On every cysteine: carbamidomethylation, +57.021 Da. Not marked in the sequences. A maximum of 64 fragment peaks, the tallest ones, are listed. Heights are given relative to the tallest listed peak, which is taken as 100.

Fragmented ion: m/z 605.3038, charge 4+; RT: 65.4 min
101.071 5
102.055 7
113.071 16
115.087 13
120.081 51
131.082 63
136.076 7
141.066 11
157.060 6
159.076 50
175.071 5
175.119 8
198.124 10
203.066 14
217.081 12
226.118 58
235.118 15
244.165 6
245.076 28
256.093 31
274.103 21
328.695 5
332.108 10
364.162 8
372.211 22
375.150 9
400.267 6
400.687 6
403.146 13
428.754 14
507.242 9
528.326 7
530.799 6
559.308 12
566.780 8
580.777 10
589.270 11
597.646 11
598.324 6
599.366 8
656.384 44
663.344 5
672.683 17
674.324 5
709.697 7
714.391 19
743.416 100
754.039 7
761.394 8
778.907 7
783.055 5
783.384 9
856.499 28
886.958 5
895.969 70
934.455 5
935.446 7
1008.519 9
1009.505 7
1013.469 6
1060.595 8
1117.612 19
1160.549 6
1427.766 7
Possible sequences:
  ASDEPQPHEPNVGGFLSGAQRPK (0.99)
Mass error: +5.7 ppm
Share of listed intensity explained: 86%
Peak identities:
m/z 244.165: y2
m/z 400.267: y3
m/z 528.326: y4
m/z 599.366: y5
m/z 656.384: y6
m/z 328.695: y6(2+)
m/z 743.416: y7
m/z 372.211: y7(2+)
m/z 856.499: y8
m/z 428.754: y8(2+)
m/z 1060.595: y10
m/z 530.799: y10(2+)
m/z 1117.612: y11
m/z 559.308: y11(2+)
m/z 1427.766: y14
m/z 714.391: y14(2+)
m/z 778.907: y15(2+)
m/z 895.969: y17(2+)
m/z 597.646: y17(3+)
m/z 1008.519: y19(2+)
m/z 672.683: y19(3+)
m/z 754.039: y21(3+)
m/z 783.055: y22(3+)
m/z 159.076: b2
m/z 274.103: b3
m/z 403.146: b4
m/z 886.958: y17-H2O(2+)
m/z 141.066: b2-H2O
m/z 256.093: b3-H2O
m/z 131.082: a2
m/z 375.150: a4
m/z 175.071: int SD-CO
m/z 198.124: int PQ-CO
m/z 203.066: int SD
m/z 217.081: int DE-CO
m/z 226.118: int PQ
m/z 235.118: int PH
m/z 245.076: int DE
m/z 332.108: int SDE
m/z 364.162: int PHE
m/z 589.270: int PQPHE
m/z 674.324: int PHEPNV
m/z 101.071: immonium Q
m/z 102.055: immonium E
m/z 120.081: immonium F
m/z 783.384: y22(3+) iso1

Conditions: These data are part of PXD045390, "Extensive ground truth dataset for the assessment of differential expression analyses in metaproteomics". For digestion, trypsin was used. Spectra were acquired by HCD fragmentation; the instrument was Orbitrap Exploris 480.